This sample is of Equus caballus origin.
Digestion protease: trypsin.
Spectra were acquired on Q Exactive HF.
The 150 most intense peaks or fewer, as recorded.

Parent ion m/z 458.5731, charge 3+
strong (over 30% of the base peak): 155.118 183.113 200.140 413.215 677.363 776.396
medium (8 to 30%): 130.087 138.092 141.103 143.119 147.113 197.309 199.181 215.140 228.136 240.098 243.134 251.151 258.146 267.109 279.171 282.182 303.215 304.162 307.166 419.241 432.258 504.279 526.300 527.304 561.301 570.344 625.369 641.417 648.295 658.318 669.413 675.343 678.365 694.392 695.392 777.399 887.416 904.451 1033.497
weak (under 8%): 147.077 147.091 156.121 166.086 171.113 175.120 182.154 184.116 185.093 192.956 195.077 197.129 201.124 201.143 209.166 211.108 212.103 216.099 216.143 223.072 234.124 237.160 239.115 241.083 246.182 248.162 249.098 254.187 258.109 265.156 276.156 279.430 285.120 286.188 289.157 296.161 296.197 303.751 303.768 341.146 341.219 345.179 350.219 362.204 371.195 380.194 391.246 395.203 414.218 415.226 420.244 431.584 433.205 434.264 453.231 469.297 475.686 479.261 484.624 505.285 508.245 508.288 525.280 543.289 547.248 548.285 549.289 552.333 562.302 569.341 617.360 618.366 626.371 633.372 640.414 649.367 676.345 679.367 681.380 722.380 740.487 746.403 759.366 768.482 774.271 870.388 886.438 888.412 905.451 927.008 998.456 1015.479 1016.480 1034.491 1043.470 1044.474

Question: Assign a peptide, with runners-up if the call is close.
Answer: NLIEQTNEERK
Probability correct: 99%

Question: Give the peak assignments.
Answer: 147.113 y1+, 303.215 y2+, 432.258 y3+, 561.301 y4+, 675.343 y5+, 776.396 y6+, 904.451 y7+, 1033.497 y8+, 228.136 b2+, 341.219 b3+, 130.087 y1-NH3+, 286.188 y2-NH3+, 543.289 y4-H2O+, 658.318 y5-NH3+, 759.366 y6-NH3+, 886.438 y7-H2O+, 1015.479 y8-H2O+, 508.245 y8-H2O++, 211.108 b2-NH3+, 453.231 b4-NH3+, 200.140 a2+, 371.195 int IEQ, 201.143 a2+ iso1, 562.302 y4+ iso1, 676.345 y5+ iso1, 777.399 y6+ iso1, 905.451 y7+ iso1, 1016.480 y8-H2O+ iso1, 1034.491 y8+ iso1
Probably mixed in: AVELAANTK [z=2] - 171.113 b2+, 248.162 y2+, 362.204 y3+, 504.279 y5+, 617.360 y6+, 746.403 y7+